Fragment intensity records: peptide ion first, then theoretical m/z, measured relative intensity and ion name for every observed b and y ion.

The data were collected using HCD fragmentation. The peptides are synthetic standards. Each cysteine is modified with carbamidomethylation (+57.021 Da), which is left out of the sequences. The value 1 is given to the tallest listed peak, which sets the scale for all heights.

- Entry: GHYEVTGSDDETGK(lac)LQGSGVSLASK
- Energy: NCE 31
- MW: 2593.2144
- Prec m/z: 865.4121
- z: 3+
Product m/z|Abund|Annotation
147.113|0.476|y1
195.088|0.203|b2
234.145|0.193|y2
305.182|0.142|y3
358.151|0.120|b3
403.224|0.017|y9++
416.185|0.068|b8++
418.266|0.247|y4
487.194|0.292|b4
505.298|0.210|y5
586.262|0.208|b5
604.366|0.034|y6
661.388|0.115|y7
687.310|0.034|b6
748.420|0.138|y8
774.826|0.085|b14++
805.441|1.000|y9
831.363|0.262|b8
831.368|0.262|b15++
882.437|0.027|y17++
933.500|0.313|y10
946.390|0.066|b9
1046.584|0.275|y11
1061.417|0.047|b10
1190.460|0.028|b11
1200.574|0.015|y23++
1246.700|0.018|y12
1291.507|0.047|b12
1303.722|0.090|y13
1348.529|0.044|b13

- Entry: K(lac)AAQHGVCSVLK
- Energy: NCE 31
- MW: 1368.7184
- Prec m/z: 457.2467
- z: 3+
Product m/z|Abund|Annotation
147.113|1.000|y1
260.197|0.444|y2
272.160|0.365|b2
304.661|0.233|b5++
333.172|0.275|b6++
359.265|0.026|y3
382.706|0.135|b7++
446.297|0.031|y4
450.242|0.084|y8++
471.256|0.139|b4
555.772|0.006|b10++
606.328|0.008|y5
608.315|0.093|b5
665.337|0.083|b6
762.418|0.169|y7
764.405|0.185|b7
1011.468|0.005|b9
1110.536|0.002|b10

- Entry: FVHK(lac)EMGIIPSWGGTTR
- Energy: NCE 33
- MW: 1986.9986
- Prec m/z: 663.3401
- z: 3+
Product m/z|Abund|Annotation
175.119|0.082|y1
339.172|0.009|y6++
357.184|0.010|b5++
384.203|0.069|b3
431.214|0.269|y8++
434.236|0.041|y4
451.215|0.036|b7++
487.756|0.015|y9++
491.257|0.221|y5
507.758|0.015|b8++
584.319|0.077|b4
638.329|0.027|y12++
677.337|0.212|y6
713.362|0.111|b5
764.369|0.251|y7
844.402|0.103|b6
861.421|1.000|y8
901.424|0.350|b7
974.505|0.035|y9
1014.508|0.319|b8
1127.592|0.061|b9

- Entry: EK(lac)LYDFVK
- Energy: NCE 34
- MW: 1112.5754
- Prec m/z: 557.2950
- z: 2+
Product m/z|Abund|Annotation
147.113|0.365|y1
246.181|0.249|y2
330.166|0.188|b2
392.716|0.015|y6++
393.250|0.313|y3
443.250|0.045|b3
492.774|0.027|y7++
508.277|0.369|y4
671.340|0.723|y5
721.340|0.020|b5
784.424|1.000|y6
984.540|0.034|y7

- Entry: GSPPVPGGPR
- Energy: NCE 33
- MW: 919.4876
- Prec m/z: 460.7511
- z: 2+
Product m/z|Abund|Annotation
145.061|0.023|b2
175.119|0.090|y1
242.114|0.007|b3
242.137|0.101|y5++
291.672|0.006|y6++
329.193|0.007|y3
339.166|0.009|b4
340.198|0.084|y7++
386.215|0.025|y4
388.724|1.000|y8++
432.240|0.028|y9++
438.235|0.010|b5
483.267|0.700|y5
582.336|0.110|y6
679.389|0.882|y7
776.441|0.126|y8

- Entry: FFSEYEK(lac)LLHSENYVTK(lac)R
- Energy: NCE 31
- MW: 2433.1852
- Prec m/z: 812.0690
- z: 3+
Product m/z|Abund|Annotation
175.119|0.476|y1
295.144|0.229|b2
375.235|0.098|y2
382.176|0.107|b3
476.283|0.143|y3
502.224|0.040|b7++
511.219|0.042|b4
575.351|0.082|y4
603.299|0.387|y9++
659.841|0.047|y10++
716.383|0.068|y11++
738.414|0.136|y5
791.875|0.031|b12++
803.325|0.016|b6
816.441|0.039|y12++
880.963|0.147|y13++
962.494|0.370|y14++
981.500|0.089|y7
1003.441|0.006|b7
1027.016|0.150|y15++
1068.532|0.337|y8
1070.531|1.000|y16++
1116.525|0.006|b8
1144.066|0.105|y17++
1205.591|0.180|y9
1318.675|0.165|y10
1431.759|0.023|y11
1631.875|0.017|y12

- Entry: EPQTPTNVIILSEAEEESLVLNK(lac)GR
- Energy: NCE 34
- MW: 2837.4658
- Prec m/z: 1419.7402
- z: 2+
Product m/z|Abund|Annotation
175.119|0.442|y1
227.103|0.092|b2
232.140|0.110|y2
355.161|0.122|b3
432.257|0.230|y3
456.209|0.137|b4
546.299|0.312|y4
659.383|0.552|y5
758.452|0.266|y6
768.352|0.086|b7
958.568|0.374|y8
980.505|0.096|b9
1087.611|0.284|y9
1093.589|0.117|b10
1216.653|0.285|y10
1345.696|0.206|y11
1416.733|0.502|y12
1545.776|0.270|y13
1632.807|1.000|y14
1745.892|0.550|y15
1858.976|0.514|y16
1972.060|0.390|y17

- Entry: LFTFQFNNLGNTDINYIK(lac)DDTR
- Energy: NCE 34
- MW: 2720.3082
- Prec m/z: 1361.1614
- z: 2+
Product m/z|Abund|Annotation
175.119|0.186|y1
261.160|0.266|b2
276.167|1.000|y2
362.207|0.182|b3
391.194|0.279|y3
506.221|0.203|y4
637.334|0.046|b5
706.337|0.513|y5
819.421|0.198|y6
982.484|0.207|y7
1096.527|0.354|y8
1209.611|0.251|y9
1324.638|0.135|y10
1425.686|0.169|y11
1539.729|0.089|y12
1596.750|0.454|y13
1709.834|0.141|y14
1823.877|0.052|y15
1937.920|0.096|y16

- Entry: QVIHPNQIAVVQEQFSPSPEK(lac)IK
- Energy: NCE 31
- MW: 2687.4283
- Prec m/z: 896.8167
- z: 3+
Product m/z|Abund|Annotation
147.113|0.422|y1
228.134|0.626|b2
260.197|0.173|y2
341.218|0.169|b3
387.224|0.116|y6++
409.219|0.084|b7++
435.750|0.119|y7++
460.313|0.064|y3
465.761|0.042|b8++
478.277|0.268|b4
479.266|0.016|y8++
501.280|0.998|b9++
550.814|0.375|b10++
664.378|0.317|b12++
686.408|0.702|y5
728.899|0.051|b13++
773.440|0.099|y6
817.432|0.261|b7
870.493|1.000|y7
957.525|0.667|y8
1001.553|0.484|b9
1057.560|0.037|y18++
1100.621|0.475|b10
1104.594|0.448|y9
1199.690|0.255|b11
1232.652|0.027|y10
1361.695|0.166|y11
1489.753|0.113|y12